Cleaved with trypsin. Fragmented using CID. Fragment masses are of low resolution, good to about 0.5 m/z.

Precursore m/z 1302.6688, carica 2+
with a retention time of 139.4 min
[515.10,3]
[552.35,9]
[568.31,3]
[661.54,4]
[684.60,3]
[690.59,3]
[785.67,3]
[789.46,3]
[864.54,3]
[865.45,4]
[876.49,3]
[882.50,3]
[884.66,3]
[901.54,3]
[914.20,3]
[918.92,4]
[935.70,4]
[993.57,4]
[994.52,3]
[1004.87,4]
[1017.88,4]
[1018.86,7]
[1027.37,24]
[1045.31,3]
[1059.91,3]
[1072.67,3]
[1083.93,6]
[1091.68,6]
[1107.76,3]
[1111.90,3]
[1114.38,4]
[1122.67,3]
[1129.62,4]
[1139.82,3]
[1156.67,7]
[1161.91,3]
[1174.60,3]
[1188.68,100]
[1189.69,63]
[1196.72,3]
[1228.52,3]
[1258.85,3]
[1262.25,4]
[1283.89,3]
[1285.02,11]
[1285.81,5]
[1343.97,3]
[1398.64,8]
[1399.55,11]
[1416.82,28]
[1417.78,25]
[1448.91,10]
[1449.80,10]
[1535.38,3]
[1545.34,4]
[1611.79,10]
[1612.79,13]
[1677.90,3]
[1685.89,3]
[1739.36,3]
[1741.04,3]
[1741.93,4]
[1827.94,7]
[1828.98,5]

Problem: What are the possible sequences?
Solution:
1. FYQLPQSEYFLPSQTNFIFVK[+8.0142] - 99%

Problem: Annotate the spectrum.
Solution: b4 = 552.35; y5 = 661.54; b7 = 864.54; y7 = 876.49; b8 = 993.57; b8 iso1 = 994.52; y17^2 = 1027.37; y9 = 1091.68; b9 = 1156.67; y10 = 1188.68; y10 iso1 = 1189.69; y11-H2O = 1283.89; b11-H2O = 1398.64; b11-NH3 = 1399.55; b11 = 1416.82; b11 iso1 = 1417.78; y12 = 1448.91; y12 iso1 = 1449.80; y13 = 1611.79; y13 iso1 = 1612.79; y14 = 1741.04; y14 iso1 = 1741.93; y15 = 1827.94; y15 iso1 = 1828.98

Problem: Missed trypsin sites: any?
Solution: No site was missed.